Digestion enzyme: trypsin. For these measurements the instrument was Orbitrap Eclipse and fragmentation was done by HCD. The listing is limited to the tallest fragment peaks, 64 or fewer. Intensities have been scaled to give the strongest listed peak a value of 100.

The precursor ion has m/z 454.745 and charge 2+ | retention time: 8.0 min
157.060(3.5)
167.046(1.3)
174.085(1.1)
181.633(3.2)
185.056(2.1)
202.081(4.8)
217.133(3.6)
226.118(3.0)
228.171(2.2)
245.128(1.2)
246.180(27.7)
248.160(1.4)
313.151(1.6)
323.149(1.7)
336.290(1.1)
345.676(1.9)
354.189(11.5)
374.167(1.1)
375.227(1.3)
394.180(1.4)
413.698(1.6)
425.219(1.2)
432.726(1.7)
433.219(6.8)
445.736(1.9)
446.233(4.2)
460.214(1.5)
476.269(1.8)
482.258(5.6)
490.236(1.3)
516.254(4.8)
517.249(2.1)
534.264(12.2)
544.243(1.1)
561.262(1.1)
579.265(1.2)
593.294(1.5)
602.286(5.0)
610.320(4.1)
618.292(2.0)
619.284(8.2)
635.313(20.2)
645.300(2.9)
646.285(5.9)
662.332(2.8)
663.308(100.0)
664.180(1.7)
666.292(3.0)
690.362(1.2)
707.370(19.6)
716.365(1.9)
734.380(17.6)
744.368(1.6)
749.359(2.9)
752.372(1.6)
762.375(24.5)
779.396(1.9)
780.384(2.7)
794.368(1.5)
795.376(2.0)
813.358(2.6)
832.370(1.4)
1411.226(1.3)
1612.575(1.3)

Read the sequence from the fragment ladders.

A precursor at m/z 454.745 with charge 2+ means a neutral mass of 907.475 Da.

y series read C-terminus first; origin at water plus a proton (19.018):
y2 246.180: +227.162 = possibly K + V
y3 375.227: +129.047 = E
y4 476.269: +101.042 = T
y6 752.372: +276.103 = possibly E + F
MH+ exceeds the last y ion by 156.11, corresponding to R

b series (read from the N-terminus; start 1.007, a proton):
b 433.219: +432.212 = unidentified residues
b 534.264: +101.045 = T
b 663.308: +129.044 = E
b 762.375: +99.067 = V
MH+ - H2O - last b ion: 128.10 = K

These steps get as far as R{276.103}TEVK, leaving the gaps open.

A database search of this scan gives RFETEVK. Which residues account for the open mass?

FE weighs 276.111, for the gap of 276.103.
Peptide mass: 907.476 Da (calculated).

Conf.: 99%
What each peak is: 228.171 is y2-18, 246.180 is y2, 323.149 is b5-18^2+, 375.227 is y3, 433.219 is b3, 445.736 is parent-18^2+, 446.233 is parent-17^2+, 476.269 is y4, 516.254 is b4-18, 534.264 is b4, 635.313 is a5, 645.300 is b5-18, 646.285 is b5-17, 663.308 is b5, 734.380 is a6, 744.368 is b6-18, 752.372 is y6, 762.375 is b6